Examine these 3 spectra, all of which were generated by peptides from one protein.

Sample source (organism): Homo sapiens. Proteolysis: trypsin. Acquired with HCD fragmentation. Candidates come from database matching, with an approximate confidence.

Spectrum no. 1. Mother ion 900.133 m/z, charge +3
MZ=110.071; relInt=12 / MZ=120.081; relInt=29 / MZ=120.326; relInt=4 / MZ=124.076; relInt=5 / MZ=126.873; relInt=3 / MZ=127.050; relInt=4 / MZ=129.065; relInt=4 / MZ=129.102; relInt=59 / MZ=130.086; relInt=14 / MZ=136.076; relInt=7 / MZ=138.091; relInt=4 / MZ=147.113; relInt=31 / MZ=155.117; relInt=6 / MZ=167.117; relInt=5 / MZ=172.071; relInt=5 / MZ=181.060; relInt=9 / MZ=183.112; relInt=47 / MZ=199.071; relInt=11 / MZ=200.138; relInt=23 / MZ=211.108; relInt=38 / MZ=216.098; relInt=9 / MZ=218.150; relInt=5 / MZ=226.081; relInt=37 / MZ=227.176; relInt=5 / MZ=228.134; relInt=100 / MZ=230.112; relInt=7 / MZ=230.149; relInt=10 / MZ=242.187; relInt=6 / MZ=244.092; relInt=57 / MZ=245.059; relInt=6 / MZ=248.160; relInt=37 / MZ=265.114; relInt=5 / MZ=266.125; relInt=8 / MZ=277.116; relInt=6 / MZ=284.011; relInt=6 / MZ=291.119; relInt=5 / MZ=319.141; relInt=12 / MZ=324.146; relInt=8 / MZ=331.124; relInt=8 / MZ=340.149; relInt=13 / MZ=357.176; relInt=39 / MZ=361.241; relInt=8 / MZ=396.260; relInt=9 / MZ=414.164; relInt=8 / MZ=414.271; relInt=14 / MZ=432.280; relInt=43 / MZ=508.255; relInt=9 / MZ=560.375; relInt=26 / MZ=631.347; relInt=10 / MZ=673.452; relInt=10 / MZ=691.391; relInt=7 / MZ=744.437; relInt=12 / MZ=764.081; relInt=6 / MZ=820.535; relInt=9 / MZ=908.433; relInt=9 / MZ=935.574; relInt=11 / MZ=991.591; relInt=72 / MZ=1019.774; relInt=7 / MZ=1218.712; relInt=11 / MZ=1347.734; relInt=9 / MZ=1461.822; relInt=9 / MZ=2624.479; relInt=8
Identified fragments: 228.134 -> b2; 991.591 -> y9; 129.102 -> y1-H2O; 244.092 -> int NE; 432.280 -> y4; 357.176 -> b3; 211.108 -> b2-NH3; 226.081 -> int NE-H2O; 248.160 -> y2; 147.113 -> y1; 120.081 -> immonium F; 560.375 -> y5; 200.138 -> a2; 414.271 -> y4-H2O; 130.086 -> y1-NH3; 340.149 -> b3-NH3; 110.071 -> immonium H; 319.141 -> int GNF; 1218.712 -> y11; 230.149 -> y2-H2O; 673.452 -> y6; 216.098 -> int NE-CO; 820.535 -> y7; 324.146 -> int WH; 266.125 -> int HQ; 361.241 -> y3; 331.124 -> int NES; 230.112 -> int TQ; 242.187 -> int IK; 172.071 -> int GN
Candidates:
  INESTQNWHQLENIGNFIKAITK: almost certain

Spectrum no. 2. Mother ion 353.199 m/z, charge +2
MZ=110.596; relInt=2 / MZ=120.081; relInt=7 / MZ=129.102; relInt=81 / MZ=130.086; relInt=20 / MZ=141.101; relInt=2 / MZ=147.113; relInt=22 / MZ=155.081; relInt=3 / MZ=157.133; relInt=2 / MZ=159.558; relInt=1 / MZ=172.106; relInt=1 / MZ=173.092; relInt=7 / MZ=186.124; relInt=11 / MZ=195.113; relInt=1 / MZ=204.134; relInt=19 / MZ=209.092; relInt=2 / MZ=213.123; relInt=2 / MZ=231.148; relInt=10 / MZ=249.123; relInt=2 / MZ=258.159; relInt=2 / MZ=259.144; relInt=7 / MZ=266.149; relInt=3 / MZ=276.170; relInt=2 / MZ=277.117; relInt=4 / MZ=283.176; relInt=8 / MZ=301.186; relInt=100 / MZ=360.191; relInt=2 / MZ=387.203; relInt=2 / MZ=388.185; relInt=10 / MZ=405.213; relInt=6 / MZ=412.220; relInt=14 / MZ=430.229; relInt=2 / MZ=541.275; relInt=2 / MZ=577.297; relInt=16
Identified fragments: 301.186 -> y3; 129.102 -> y1-H2O; 147.113 -> y1; 130.086 -> y1-NH3; 204.134 -> y2; 577.297 -> y5; 412.220 -> y4-H2O; 186.124 -> y2-H2O; 388.185 -> b3-NH3; 283.176 -> y3-H2O; 259.144 -> b2-NH3; 120.081 -> immonium F; 405.213 -> b3; 277.117 -> int FE; 155.081 -> int PG; 430.229 -> y4; 387.203 -> b3-H2O; 258.159 -> b2-H2O; 541.275 -> b5-H2O; 276.170 -> b2; 249.123 -> int FE-CO
Candidates:
  KFEPGK: almost certain

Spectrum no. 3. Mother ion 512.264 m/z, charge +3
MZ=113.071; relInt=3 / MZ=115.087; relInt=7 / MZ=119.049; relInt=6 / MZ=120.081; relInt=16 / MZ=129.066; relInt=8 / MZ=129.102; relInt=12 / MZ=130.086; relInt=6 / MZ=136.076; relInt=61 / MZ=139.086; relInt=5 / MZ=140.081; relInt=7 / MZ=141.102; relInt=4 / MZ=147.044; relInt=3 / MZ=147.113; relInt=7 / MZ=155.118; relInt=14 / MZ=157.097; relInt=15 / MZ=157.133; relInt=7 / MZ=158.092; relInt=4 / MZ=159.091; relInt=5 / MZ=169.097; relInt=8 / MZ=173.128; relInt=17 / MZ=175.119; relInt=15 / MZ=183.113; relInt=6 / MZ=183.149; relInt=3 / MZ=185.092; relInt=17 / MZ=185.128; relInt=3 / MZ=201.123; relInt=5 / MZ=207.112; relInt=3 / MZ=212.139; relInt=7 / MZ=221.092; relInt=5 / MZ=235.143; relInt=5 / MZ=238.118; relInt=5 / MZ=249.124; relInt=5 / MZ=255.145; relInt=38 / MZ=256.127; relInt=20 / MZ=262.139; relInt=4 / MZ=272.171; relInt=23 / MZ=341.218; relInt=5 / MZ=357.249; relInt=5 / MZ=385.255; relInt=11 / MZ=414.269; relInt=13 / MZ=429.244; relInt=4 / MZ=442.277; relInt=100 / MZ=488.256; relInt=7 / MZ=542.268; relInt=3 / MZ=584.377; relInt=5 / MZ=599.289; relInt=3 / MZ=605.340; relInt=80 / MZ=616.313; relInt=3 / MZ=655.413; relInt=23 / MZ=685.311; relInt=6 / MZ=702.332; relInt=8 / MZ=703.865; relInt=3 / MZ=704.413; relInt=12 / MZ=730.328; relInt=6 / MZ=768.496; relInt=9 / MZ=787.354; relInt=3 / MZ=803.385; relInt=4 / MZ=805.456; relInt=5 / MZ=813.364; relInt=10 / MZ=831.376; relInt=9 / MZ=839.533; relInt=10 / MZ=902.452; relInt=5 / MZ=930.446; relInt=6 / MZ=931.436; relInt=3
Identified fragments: 442.277 -> y4; 605.340 -> y5; 136.076 -> immonium Y; 255.145 -> y2-NH3; 272.171 -> y2; 173.128 -> int TV-CO; 175.119 -> y1; 704.413 -> y6; 385.255 -> y3; 813.364 -> b8-H2O; 831.376 -> b8; 702.332 -> a7; 488.256 -> y9-H2O(2+); 183.113 -> int TV-H2O; 930.446 -> b9; 730.328 -> b7; 221.092 -> int YG; 902.452 -> a9; 201.123 -> int TV; 805.456 -> y7; 803.385 -> a8; 158.092 -> y1-NH3; 542.268 -> b5; 599.289 -> b6
Candidates:
  [Acetyl]-GASQRGMTVYGLPR: almost certain

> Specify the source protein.
Calponin-1 (CNN1, P51911).

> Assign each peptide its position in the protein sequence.
INESTQNWHQLENIGNFIKAITK (75-97), KFEPGK (151-156), GASQRGMTVYGLPR (252-265).

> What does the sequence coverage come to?
Residue count: 43 covered of 297 total (14%).